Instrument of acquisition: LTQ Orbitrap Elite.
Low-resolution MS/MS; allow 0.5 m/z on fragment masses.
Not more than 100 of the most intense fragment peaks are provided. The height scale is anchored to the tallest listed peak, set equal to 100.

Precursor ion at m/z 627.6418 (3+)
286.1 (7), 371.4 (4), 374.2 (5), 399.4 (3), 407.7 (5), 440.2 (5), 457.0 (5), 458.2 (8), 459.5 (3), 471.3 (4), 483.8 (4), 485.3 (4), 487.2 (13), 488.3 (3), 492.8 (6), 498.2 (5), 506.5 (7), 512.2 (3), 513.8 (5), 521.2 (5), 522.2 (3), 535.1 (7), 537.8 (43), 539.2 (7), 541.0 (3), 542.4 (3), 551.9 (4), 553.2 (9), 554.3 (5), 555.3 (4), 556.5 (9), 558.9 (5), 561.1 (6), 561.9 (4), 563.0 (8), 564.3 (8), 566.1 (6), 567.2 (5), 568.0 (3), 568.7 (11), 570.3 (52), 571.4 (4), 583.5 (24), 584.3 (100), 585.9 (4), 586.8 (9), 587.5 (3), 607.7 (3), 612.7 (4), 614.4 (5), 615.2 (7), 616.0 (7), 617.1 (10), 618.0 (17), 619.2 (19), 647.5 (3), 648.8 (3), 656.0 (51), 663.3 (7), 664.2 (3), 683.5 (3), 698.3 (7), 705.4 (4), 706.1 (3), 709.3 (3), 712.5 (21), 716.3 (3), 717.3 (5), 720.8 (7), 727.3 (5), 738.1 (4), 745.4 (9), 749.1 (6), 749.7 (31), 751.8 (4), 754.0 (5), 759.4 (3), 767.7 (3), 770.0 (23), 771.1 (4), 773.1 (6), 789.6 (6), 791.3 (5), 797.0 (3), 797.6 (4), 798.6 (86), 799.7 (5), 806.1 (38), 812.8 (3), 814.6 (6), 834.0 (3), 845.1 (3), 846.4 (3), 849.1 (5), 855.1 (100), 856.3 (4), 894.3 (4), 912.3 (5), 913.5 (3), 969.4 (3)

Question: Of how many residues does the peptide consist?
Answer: 17 residues in total.

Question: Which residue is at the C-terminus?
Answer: Arginine, written R.

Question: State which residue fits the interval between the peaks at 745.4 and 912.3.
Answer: Gap: 166.9 | Match: serine (S) with phosphorylation | Residue mass: 167.0

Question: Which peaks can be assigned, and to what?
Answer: 374.2 y3, 487.2 y4, 745.4 y6, 912.3 y7, 570.3 y9(2+), 656.0 y11(2+), 712.5 y12(2+), 770.0 y13(2+), 798.6 y14(2+), 855.1 y15(2+), 458.2 b5, 969.4 b10, 568.7 b11(2+), 749.7 y14-H3PO4(2+), 806.1 y15-H3PO4(2+), 537.8 y15-H3PO4(3+), 553.2 b6-H2O, 584.3 b12-H3PO4(2+), 488.3 y4 M+1

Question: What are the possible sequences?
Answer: TALGDIGNKVS[+79.9663]EELQAR (high)

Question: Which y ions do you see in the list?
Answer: y3, y4, y6, y7, y9, y11, y12, y13, y14 and y15.